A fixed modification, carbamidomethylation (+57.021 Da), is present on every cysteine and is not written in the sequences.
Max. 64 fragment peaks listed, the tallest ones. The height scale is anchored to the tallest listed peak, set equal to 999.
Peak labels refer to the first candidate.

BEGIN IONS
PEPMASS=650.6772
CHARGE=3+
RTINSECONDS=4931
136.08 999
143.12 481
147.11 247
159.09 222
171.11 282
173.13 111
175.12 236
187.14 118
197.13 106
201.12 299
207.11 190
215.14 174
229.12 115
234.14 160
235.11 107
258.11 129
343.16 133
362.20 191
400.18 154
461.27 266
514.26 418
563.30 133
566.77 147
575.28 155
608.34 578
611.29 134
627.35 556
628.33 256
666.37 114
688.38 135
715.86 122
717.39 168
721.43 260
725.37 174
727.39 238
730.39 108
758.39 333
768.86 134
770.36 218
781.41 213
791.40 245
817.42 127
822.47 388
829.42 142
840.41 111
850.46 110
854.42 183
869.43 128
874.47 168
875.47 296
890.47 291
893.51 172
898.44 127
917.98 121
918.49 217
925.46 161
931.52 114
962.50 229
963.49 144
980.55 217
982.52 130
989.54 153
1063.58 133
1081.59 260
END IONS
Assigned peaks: y1 (147.11), y2 (234.14), y3 (362.20), y4 (461.27), y5 (608.34), y6 (721.43), y7 (822.47), y8 (893.51), y9 (980.55), y10 (1081.59), b2 (171.11), b4 (400.18), b8 (770.36), b9 (869.43), y10-H2O (1063.58), a2 (143.12), internal GEA (258.11), internal NDL (343.16)
Matches:
* AVNDLGEAVTSATLFVQSK - 0.99
Monoisotopic mass: 1949.0106 Da
Intensity explained: 32%
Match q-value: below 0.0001

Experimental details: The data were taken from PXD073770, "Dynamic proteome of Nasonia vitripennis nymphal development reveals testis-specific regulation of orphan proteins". The biological source of the sample is Nasonia vitripennis. Protease for the digest: trypsin. Tandem mass spectra were obtained on Q Exactive HF.